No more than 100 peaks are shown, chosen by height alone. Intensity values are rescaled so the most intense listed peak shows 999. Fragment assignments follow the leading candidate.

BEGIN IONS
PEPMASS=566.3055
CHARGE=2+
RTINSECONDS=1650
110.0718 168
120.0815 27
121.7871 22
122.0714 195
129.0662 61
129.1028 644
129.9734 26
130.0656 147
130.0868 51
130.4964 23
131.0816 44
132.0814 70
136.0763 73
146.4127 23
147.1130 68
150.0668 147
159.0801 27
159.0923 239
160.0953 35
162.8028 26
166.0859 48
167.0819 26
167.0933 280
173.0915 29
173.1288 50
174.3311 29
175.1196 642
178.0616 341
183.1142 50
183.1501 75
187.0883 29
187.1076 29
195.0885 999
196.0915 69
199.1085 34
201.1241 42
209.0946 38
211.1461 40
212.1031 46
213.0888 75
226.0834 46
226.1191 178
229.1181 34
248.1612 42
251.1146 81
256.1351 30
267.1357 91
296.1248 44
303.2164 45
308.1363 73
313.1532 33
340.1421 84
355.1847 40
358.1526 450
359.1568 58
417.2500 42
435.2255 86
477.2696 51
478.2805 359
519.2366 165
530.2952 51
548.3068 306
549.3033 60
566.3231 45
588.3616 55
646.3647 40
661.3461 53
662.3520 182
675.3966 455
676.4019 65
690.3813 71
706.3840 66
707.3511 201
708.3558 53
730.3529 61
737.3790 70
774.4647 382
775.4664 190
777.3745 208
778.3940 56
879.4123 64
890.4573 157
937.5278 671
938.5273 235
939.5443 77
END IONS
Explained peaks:
b2	195.09
y7	937.53
y1	175.12
y5	675.40
b3	358.15
y6	774.46
a2	167.09
immonium W	159.09
y7 isotope	938.53
y6 isotope	775.47
immonium H	110.07
b3-H2O	340.14
immonium Y	136.08
b2 isotope	196.09
y5 isotope	676.40
b3 isotope	359.16
y4	588.36
y2	303.22
immonium W isotope	160.10
VS internal	187.11
Candidate: GHYVSWVKR (almost certain, 99%)
Modified residues: none | Elemental formula: C53H78N16O12 | Calculated mass: 1130.5985 Da | Mass error: -1.8 ppm | Share of listed intensity explained: 48% | Cleavages seen: 6 of 8 | Protein match: Ubiquitin carboxyl-terminal hydrolase 14 (USP14, P54578) | Order not shown by the fragments: G1-H2, W6-V7

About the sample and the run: The sample was sourced from Homo sapiens. Precursor fragmentation: HCD.